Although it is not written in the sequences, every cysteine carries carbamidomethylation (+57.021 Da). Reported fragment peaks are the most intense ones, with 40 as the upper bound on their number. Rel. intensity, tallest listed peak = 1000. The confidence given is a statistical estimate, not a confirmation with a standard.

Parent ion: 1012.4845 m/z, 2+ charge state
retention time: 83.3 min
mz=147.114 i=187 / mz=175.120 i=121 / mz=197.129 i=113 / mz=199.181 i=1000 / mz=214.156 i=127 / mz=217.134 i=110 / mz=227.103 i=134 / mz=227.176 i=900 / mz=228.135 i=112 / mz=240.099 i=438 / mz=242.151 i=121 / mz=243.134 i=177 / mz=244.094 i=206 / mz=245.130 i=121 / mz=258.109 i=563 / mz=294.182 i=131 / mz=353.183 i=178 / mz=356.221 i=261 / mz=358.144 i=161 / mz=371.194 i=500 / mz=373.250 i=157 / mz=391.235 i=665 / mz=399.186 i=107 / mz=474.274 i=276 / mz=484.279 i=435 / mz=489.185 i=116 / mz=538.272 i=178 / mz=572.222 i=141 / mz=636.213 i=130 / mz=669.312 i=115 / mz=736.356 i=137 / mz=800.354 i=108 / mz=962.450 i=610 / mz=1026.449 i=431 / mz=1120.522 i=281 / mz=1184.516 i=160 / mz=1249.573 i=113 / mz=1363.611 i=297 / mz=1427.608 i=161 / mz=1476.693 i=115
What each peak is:
147.114 y1
199.181 a2
214.156 int. QI-CO
217.134 int. PF-CO
227.103 int. PE
227.176 b2
228.135 int. IN
240.099 int. EQ-H2O
242.151 int. QI
243.134 int. IE
244.094 int. NE
245.130 int. PF
258.109 int. EQ
294.182 y2
353.183 int. IEQ-H2O
356.221 b3
358.144 int. PEM
371.194 int. IEQ
391.235 y3
474.274 y4-CH4SO
484.279 b4
489.185 int. PEMM
538.272 y4
669.312 y5
736.356 y6-CH4SO
800.354 y6
962.450 y8-CH4SO
1026.449 y8
1120.522 y10-CH4SO
1184.516 y10
1363.611 y12-CH4SO
1427.608 y12
1476.693 y13-CH4SO
Candidates:
1) IIEQINEGTPEMMM[+15.9949]PFK | 95%
Calculated mass: 2022.9465 Da | Precursor mass error: +3.9 ppm | Bonds covered: 12 of 16 | Observed mass: 2022.954 Da | Residues the ladder does not order: N6-E7, G8-T9, P10-E11

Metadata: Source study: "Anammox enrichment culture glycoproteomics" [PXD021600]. The study covers Candidatus Kuenenia stuttgartensis and Candidatus Brocadia sapporoensis. Experimental condition: material: enrichment culture biomass. The protease used was trypsin. Peptides were fragmented with HCD and the spectra were recorded on Q Exactive.